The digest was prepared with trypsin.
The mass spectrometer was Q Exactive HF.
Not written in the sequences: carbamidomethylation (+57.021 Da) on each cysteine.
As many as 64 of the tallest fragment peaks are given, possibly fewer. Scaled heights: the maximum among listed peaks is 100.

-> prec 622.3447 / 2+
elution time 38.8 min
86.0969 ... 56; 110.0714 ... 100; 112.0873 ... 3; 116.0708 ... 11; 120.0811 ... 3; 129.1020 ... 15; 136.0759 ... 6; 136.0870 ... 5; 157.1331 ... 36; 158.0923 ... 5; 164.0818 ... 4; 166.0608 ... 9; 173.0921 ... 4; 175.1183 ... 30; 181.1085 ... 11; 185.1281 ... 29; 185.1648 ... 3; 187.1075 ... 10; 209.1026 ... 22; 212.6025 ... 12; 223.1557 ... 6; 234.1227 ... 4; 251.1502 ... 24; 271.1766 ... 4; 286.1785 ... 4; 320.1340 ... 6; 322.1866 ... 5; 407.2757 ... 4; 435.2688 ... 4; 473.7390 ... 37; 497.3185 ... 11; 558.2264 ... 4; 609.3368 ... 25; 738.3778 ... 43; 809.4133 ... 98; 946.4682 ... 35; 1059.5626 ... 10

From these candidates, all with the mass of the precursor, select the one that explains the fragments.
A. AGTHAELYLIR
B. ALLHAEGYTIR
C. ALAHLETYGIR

ALLHAEGYTIR, candidate B. Matching b and y ions: 1 for A, 9 for B and 5 for C.

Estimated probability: 99%
Explained peaks: 110.0714 immonium H, 809.4133 y7, 86.0969 immonium L/I, 738.3778 y6, 473.7390 y8^2, 157.1331 a2, 946.4682 y8, 175.1183 y1, 185.1281 b2, 609.3368 y5, 251.1502 int. LH, 209.1026 int. HA, 181.1085 int. HA-CO, 1059.5626 y9, 223.1557 int. LH-CO, 136.0759 immonium Y, 322.1866 int. LHA, 158.0923 y1-NH3, 407.2757 a4, 271.1766 y2-NH3, 435.2688 b4, 112.0873 immonium R-NH3